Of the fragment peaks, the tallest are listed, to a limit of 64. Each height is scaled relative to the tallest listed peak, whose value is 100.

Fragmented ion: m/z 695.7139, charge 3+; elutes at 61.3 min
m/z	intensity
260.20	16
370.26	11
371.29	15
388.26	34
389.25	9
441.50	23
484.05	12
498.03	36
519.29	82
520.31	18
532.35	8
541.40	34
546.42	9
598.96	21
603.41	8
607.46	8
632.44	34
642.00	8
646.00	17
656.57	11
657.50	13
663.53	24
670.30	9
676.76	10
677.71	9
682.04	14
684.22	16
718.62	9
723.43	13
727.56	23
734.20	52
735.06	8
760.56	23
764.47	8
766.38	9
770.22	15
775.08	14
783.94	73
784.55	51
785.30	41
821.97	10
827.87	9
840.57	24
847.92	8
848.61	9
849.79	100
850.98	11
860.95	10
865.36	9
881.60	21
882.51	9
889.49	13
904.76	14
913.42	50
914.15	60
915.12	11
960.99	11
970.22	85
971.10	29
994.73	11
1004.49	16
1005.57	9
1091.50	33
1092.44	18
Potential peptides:
1) ARLPEGVSALSDEQLMQLK (confidence 99%)
Elemental formula: C89H153N25O30S; Calculated mass: 2084.0936 Da; Precursor error: +12.6 ppm; Intensity explained: 65%; Order taken from the database: A1-V7, S8-A9
Peak labels: 260.20 y2; 388.26 y3; 519.29 y4; 632.44 y5; 760.56 y6; 889.49 y7; 1004.49 y8; 1091.50 y9; 546.42 y9 2+; 682.04 y12 2+; 723.43 b7; 881.60 b9; 441.50 b9 2+; 994.73 b10; 498.03 b10 2+; 541.40 b11 2+; 598.96 b12 2+; 663.53 b13 2+; 727.56 b14 2+; 783.94 b15 2+; 849.79 b16 2+; 913.42 b17 2+; 970.22 b18 2+; 370.26 y3-H2O; 371.29 y3-NH3; 532.35 b11-H2O 2+; 718.62 b14-H2O 2+; 775.08 b15-H2O 2+; 840.57 b16-H2O 2+; 389.25 y3 M+1; 520.31 y4 M+1; 882.51 b9 M+1; 1005.57 y8 M+1; 1092.44 y9 M+1

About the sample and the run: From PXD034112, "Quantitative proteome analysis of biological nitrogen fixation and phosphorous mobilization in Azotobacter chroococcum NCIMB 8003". The sample: organism: Azotobacter chroococcum; strain: NCIMB 8003; material: cells. The digesting enzyme was trypsin. Fragment spectra were generated by CID and measured on Orbitrap Fusion. Fragment masses are of low resolution, good to about 0.5 m/z.